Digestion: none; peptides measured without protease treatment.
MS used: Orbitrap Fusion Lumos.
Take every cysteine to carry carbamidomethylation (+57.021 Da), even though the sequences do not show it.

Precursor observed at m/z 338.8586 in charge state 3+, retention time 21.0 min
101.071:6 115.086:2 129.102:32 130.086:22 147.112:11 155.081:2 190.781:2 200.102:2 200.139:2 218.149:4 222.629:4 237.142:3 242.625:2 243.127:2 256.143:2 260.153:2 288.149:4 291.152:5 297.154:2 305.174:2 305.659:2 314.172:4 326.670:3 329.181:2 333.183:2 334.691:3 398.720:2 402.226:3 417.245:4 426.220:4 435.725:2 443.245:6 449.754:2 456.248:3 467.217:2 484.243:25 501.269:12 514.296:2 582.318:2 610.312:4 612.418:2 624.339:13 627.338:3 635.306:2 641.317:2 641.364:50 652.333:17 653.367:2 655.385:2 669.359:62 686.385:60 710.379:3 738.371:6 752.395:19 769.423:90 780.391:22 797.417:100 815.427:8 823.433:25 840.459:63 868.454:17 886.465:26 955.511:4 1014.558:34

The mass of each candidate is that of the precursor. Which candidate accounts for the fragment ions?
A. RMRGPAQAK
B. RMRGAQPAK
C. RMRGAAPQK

Option A. Matched b and y fragment ions: 10 for A, 8 for B and 6 for C.

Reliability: 99%
Peak annotations: 101.071 Imm-Q, 129.102 y1-H2O, 130.086 y1-NH3, 147.112 y1, 200.139 y2-H2O, 218.149 y2, 222.629 b3++, 242.625 b4-NH3++, 260.153 a2, 288.149 b2, 291.152 b5-NH3++, 297.154 int PAQ, 326.670 b6-NH3++, 329.181 y3-NH3, 333.183 parent-NH3+++, 417.245 y4, 426.220 b8-NH3++, 484.243 b4-NH3, 501.269 b4, 514.296 y5, 641.364 a6, 652.333 b6-NH3, 669.359 b6, 769.423 a7, 780.391 b7-NH3, 797.417 b7, 840.459 a8, 868.454 b8, 1014.558 parent